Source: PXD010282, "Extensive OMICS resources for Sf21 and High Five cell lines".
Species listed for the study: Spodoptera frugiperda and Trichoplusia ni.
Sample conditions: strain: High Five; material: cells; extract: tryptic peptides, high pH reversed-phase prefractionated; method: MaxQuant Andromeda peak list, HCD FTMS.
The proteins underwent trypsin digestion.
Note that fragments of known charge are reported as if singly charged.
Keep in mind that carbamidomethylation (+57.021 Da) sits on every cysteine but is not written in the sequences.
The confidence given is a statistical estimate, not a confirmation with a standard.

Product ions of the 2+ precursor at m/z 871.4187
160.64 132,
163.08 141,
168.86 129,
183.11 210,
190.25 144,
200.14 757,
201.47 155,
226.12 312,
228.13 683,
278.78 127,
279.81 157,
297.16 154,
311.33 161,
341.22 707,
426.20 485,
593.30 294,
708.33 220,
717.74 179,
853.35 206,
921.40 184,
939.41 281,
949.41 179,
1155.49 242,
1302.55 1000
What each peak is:
m/z 593.30: y5
m/z 708.33: y6 +D
m/z 939.41: y9 +GSS
m/z 1155.49: y11 +SE
m/z 1302.55: y12 +F
m/z 228.13: b2 +QV
m/z 341.22: b3 +L
m/z 921.40: y9-H2O
m/z 200.14: a2
Rank 1: QVLVFSEGSSDSIDMK
ID confidence: strong, 90%
Modified residues: none
Theoretical neutral mass: 1740.8240 Da
Precursor mass error: -0.7 ppm
Bonds covered: 7 of 15
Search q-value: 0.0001